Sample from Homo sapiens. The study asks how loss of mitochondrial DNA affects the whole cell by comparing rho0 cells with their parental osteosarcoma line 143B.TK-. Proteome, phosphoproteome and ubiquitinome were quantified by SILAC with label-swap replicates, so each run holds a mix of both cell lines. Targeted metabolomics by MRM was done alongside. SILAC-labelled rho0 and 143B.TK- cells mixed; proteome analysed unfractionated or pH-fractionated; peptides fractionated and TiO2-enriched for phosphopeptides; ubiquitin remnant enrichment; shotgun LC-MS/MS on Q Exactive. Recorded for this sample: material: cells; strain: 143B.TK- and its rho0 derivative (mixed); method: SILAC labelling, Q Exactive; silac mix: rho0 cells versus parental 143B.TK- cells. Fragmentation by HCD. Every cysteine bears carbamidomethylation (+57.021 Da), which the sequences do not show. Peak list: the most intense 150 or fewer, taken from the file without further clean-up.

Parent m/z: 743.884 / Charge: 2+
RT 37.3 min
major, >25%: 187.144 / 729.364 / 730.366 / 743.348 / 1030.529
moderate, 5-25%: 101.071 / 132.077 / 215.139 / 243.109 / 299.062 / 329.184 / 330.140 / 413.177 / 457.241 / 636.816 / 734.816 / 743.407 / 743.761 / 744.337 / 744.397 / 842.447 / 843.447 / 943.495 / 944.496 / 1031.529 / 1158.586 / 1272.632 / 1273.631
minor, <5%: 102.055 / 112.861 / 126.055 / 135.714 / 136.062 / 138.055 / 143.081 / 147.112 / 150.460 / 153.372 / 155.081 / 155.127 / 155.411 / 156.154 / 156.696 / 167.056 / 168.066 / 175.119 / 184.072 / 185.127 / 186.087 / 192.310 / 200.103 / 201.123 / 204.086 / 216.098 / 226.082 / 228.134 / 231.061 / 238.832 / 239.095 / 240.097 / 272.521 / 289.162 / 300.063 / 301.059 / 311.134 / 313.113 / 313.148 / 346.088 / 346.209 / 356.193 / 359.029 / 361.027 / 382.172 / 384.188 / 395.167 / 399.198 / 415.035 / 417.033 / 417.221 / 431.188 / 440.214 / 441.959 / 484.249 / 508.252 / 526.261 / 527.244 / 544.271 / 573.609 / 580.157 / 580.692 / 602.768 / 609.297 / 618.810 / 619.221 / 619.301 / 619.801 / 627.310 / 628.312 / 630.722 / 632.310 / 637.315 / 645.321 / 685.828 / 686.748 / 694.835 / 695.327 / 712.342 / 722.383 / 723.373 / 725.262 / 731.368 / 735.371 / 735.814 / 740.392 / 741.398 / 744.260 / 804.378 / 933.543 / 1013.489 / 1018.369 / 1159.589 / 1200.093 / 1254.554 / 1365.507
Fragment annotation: 729.364 -> y(6); 1030.529 -> y(9); 730.366 -> y(6) isotope; 187.144 -> a(2); 243.109 -> internal-NQ; 943.495 -> y(8); 842.447 -> y(7); 215.139 -> b(2); 1031.529 -> y(9) isotope; 1272.632 -> y(11); 329.184 -> b(3); 843.447 -> y(7) isotope; 1273.631 -> y(11) isotope; 101.071 -> imm. Q; 944.496 -> y(8) isotope; 330.140 -> internal-NQS; 636.816 -> y(11)²⁺; 457.241 -> b(4); 1158.586 -> y(10); 740.392 -> b(7)-H2O; 632.310 -> y(5); 417.221 -> y(3); 526.261 -> b(5)-H2O; 731.368 -> y(6) 2nd isotope; 627.310 -> b(6)-H2O; 637.315 -> y(11)²⁺ isotope; 1159.589 -> y(10) isotope; 175.119 -> y(1); 544.271 -> b(5); 440.214 -> b(4)-NH3; 289.162 -> y(2); 645.321 -> b(6); 741.398 -> b(7)-H2O isotope; 527.244 -> b(5)-NH3; 712.342 -> y(6)-NH3; 735.371 -> precursor-NH3²⁺; 228.134 -> internal-IN; 216.098 -> internal-QS; 628.312 -> b(6)-H2O isotope; 356.193 -> internal-INQ; 431.188 -> internal-NQST; 313.148 -> internal-PSQ
Candidate: TINQSTLPSQQNR
Certainty: 99%
Alternatives: none
Mods: none | Elemental formula: C60H103N21O23 | Monoisotopic mass: 1485.7536 Da | Bonds covered: 10 of 12 | From protein: Transcriptional coactivator YAP1 (YAP1, P46937) | Protein positions: 428-440 | Precursor neutral mass: 1485.753 Da | Residues whose order the peaks leave open: T1-I2, S9-Q10